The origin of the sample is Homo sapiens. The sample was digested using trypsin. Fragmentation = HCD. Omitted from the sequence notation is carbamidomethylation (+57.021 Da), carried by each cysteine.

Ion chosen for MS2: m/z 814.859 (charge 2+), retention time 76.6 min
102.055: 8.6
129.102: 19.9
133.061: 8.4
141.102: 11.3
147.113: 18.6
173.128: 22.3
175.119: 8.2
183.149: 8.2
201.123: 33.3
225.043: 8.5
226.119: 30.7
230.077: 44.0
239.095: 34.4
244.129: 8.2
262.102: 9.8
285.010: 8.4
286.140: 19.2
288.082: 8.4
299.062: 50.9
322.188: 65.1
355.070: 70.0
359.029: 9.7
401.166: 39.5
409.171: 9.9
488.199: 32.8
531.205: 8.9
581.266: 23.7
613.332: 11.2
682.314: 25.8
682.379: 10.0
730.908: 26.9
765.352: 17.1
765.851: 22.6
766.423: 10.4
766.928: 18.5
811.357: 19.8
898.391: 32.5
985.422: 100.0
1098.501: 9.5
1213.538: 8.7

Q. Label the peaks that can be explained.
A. 175.119: y1, 322.188: y2, 581.266: y5, 682.314: y6, 811.357: y7, 898.391: y8, 985.422: y9, 1098.501: y10, 1213.538: y11, 244.129: b2, 531.205: b5, 226.119: b2-H2O, 286.140: int. LGD, 288.082: int. GDD, 401.166: int. LGDD, 102.055: Imm-E

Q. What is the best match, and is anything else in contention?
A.
#1 [Carbamyl]-SLGDDISSETSGDFR, probability 99%

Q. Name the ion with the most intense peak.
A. That's y9 at m/z 985.422, in other words the last 9 residues (SSETSGDFR), charge 1+.

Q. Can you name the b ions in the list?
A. b2 and b5.

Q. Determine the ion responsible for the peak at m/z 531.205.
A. What appears at m/z 531.205 is b5, namely the first 5 residues (SLGDD), charge 1+.